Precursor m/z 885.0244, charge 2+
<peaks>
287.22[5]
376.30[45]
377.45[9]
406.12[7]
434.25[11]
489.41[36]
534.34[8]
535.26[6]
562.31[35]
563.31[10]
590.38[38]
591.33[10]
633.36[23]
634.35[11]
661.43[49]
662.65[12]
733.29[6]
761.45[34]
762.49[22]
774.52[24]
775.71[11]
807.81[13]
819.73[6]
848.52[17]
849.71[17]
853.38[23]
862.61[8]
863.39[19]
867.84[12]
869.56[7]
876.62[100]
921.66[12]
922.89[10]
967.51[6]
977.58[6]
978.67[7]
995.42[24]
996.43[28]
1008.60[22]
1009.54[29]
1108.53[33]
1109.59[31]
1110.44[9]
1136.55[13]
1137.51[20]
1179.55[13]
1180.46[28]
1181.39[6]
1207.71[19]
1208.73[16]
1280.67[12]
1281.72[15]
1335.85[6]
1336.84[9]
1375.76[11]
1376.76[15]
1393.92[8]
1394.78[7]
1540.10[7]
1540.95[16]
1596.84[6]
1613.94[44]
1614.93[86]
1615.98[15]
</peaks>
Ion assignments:
mz,ion
287.22,b1
376.30,y1
377.45,y1 isotope
406.12,a2
434.25,b2
489.41,y2
534.34,a3
562.31,b3
563.31,b3 isotope
590.38,y3
591.33,y3 isotope
633.36,b4
634.35,b4 isotope
661.43,y4
761.45,b5
774.52,y5
775.71,y5 isotope
848.52,b6
921.66,y6
967.51,a7
977.58,b7-18
978.67,b7-17
995.42,b7
1008.60,y7
1108.53,b8
1136.55,y8
1179.55,b9
1207.71,y9
1208.73,y9 isotope
1280.67,b10
1335.85,y10
1375.76,b11-18
1376.76,b11-17
Assignment: (+229.16)-GFQAQSFIATLK(+229.16)
Confidence in the match: 99%
PTMs: a TMT 6/10/11-plex tag on the N-terminus and a TMT 6/10/11-plex tag on K12
Formula: C77[13C]8H135N17[15N]2O21
Monoisotopic mass: 1768.0289 Da
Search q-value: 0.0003
Protein: Extracellular matrix organizing protein FRAS1 (FRAS1, Q86XX4)
Order not fixed by the main ion series: none

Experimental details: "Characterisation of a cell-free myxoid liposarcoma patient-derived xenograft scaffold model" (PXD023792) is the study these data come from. The sample material stems from Homo sapiens. Decellularised scaffolds were homogenised, lysed in SDS/TEAB, reduced, alkylated (MMTS) and trypsin-digested by FASP, then TMT-labelled and analysed by LC-MS/MS on an Orbitrap Fusion. The protease used was trypsin. Instrument = Orbitrap Fusion; fragmentation = CID. Low-resolution MS/MS; allow 0.5 m/z on fragment masses.